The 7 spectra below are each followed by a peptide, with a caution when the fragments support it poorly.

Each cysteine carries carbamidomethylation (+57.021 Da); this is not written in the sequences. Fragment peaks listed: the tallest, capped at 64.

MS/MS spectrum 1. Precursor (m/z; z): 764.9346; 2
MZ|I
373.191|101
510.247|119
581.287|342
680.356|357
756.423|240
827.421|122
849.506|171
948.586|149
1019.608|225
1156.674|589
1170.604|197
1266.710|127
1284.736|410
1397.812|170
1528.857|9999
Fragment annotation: 849.51 y6 | 948.59 y7 | 1019.61 y8 | 1156.67 y9 | 1284.74 y10 | 1397.81 y11 | 373.19 b3 | 510.25 b4 | 581.29 b5 | 680.36 b6 | 827.42 b7 | 1170.60 b9 | 1266.71 y10-H2O | 756.42 prec-NH3++ | 1528.86 prec
Potential peptides:
#1 MIQHAVFK(+86.04)ELVK	85%
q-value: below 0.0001 | Precursor neutral mass: 1527.855 Da

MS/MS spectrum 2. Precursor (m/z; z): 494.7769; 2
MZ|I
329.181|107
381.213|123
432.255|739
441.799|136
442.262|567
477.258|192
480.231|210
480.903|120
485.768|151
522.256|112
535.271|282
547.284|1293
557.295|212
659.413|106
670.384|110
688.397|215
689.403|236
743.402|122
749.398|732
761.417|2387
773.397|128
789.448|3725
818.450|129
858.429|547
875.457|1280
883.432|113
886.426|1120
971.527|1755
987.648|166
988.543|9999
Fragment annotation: 432.26 y4 | 547.28 y5 | 761.42 y6 | 381.21 y6++ | 875.46 y7 | 442.26 b3 | 557.30 b4 | 743.40 y6-H2O | 858.43 y7-NH3 | 485.77 prec-H2O++ | 988.54 prec
Potential peptides:
#1 LNK(+86.04)DGSLR	90%
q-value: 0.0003 | Protein's organism: Mus musculus | Precursor neutral mass: 987.539 Da

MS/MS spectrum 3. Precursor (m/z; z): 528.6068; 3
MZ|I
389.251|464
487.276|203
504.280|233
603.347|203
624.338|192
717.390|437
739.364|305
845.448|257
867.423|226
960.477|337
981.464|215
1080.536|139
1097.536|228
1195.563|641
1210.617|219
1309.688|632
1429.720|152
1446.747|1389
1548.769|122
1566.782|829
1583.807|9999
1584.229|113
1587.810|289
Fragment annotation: 389.25 y2 | 504.28 y3 | 603.35 y4 | 717.39 y5 | 845.45 y6 | 960.48 y7 | 1097.54 y8 | 1210.62 y9 | 1309.69 y10 | 1446.75 y11 | 487.28 b4 | 624.34 b5 | 739.36 b6 | 867.42 b7 | 981.46 b8 | 1080.54 b9 | 1195.56 b10 | 1429.72 y11-NH3 | 1583.81 prec
Potential peptides:
#1 HHVLHDQNVDK(+86.04)R	90%
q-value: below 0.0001 | Protein's organism: Mus musculus | Precursor neutral mass: 1582.799 Da

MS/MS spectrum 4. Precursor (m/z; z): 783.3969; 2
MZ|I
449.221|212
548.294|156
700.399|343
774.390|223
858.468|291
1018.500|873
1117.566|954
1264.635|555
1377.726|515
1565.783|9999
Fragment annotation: 700.40 y5 | 858.47 y7 | 1018.50 y8 | 1117.57 y9 | 1264.64 y10 | 1377.73 y11 | 449.22 b4 | 548.29 b5 | 774.39 prec-H2O++ | 1565.78 prec
Potential peptides:
#1 GMIFVCSATHK(+86.04)TK	85%
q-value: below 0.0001 | Protein's organism: Mus musculus | Precursor neutral mass: 1564.779 Da

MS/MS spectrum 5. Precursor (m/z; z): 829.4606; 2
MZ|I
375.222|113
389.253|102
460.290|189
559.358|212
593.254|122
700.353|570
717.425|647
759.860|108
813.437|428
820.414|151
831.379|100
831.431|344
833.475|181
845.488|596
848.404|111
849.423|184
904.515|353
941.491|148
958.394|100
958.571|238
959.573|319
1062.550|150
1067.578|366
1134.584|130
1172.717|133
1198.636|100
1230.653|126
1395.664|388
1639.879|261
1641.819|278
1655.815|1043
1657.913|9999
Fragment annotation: 389.25 y3 | 460.29 y4 | 559.36 y5 | 717.43 y7 | 845.49 y8 | 958.57 y9 | 700.35 b6 | 813.44 b7 | 941.49 b8 | 1198.64 b11 | 1657.91 prec
Potential peptides:
#1 LAGDEK(+86.04)IQSAVATLR	90%
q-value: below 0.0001 | Protein's organism: Mus musculus | Precursor neutral mass: 1656.907 Da

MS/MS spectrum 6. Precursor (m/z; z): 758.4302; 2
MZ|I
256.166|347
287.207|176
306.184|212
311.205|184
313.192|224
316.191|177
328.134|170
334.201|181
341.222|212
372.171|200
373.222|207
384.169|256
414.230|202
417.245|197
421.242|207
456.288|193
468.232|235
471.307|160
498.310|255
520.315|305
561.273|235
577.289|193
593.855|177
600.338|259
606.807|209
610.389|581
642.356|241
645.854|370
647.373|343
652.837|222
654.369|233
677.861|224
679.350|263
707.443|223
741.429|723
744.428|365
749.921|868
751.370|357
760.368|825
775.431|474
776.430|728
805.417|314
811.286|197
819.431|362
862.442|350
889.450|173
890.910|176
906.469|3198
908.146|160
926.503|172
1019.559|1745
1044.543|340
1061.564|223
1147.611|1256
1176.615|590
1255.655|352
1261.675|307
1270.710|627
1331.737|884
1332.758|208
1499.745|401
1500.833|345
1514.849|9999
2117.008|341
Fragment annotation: 647.37 y5 | 775.43 y6 | 906.47 y7 | 1019.56 y8 | 1147.61 y9 | 1331.74 y11 | 256.17 b3 | 610.39 b6 | 741.43 b7 | 642.36 b12++ | 889.45 y7-NH3 | 749.92 prec-NH3++
Potential peptides:
#1 LAALQLMQQKASK(+86.04)	75%
#2 LAALQLMQQK(+86.04)ASK	10%
Same sequence; the site is what is uncertain.
Protein's organism: Mus musculus | Precursor neutral mass: 1514.846 Da

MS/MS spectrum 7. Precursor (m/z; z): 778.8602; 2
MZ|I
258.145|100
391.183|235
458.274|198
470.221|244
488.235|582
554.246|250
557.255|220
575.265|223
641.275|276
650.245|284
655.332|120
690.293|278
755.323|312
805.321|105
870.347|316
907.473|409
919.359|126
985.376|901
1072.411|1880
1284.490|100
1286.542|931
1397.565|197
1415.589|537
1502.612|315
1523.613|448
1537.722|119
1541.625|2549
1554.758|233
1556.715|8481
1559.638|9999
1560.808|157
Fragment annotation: 458.27 y4 | 907.47 y9 | 655.33 y12++ | 650.25 b5 | 1556.72 prec
Potential peptides:
#1 SCSK(+72.02)DPSGAHPSVR	30%
Precursor neutral mass: 1555.706 Da

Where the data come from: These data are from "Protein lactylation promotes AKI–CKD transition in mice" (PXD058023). The sample is from Mus musculus. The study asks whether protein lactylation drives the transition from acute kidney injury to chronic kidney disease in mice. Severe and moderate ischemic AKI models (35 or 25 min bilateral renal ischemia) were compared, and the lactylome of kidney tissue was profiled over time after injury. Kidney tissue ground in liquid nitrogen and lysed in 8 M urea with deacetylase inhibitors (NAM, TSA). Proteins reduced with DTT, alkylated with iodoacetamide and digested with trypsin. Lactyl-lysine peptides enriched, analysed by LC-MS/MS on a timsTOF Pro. Digested with trypsin. Instrument used: timsTOF Pro. Fragment m/z values are singly charged equivalents where a charge could be assigned, and as recorded otherwise.